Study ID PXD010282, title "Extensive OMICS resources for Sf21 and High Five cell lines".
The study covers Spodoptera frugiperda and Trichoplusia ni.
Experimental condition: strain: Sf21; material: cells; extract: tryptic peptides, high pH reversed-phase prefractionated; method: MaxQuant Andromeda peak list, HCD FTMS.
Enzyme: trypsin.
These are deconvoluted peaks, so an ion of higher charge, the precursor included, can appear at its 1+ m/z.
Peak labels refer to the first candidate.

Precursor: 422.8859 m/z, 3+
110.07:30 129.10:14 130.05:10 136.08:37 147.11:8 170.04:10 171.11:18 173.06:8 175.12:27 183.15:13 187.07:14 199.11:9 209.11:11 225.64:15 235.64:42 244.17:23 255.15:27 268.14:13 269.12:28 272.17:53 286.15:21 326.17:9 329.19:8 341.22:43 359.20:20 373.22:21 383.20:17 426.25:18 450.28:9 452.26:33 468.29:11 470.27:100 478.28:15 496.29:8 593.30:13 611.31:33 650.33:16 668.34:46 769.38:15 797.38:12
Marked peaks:
- y1, 175.12
- y2, 272.17
- y3, 373.22
- y4, 470.27
- y4^2, 235.64
- b2, 286.15
- b3, 383.20
- b4, 496.29
- b5, 611.31
- b6, 668.34
- b7, 797.38
- y2-17, 255.15
- y4-18, 452.26
- b2-18, 268.14
- b2-17, 269.12
- b4-18, 478.28
- b5-18, 593.30
- b6-18, 650.33
- a4, 468.29
- a7, 769.38
- int(PT-28), 171.11
- int(DG), 173.06
- int(GE), 187.07
- int(PT), 199.11
- int(PID), 326.17
Candidates: {"ERPIDGEPTPR": "very high"}
Modified residues: none
Calculated monoisotopic mass: 1265.6364 Da
Error: -0.4 ppm
Share of listed intensity explained: 69%
Backbone bonds with an ion: 9 of 10
Order not shown by the fragments: E1-R2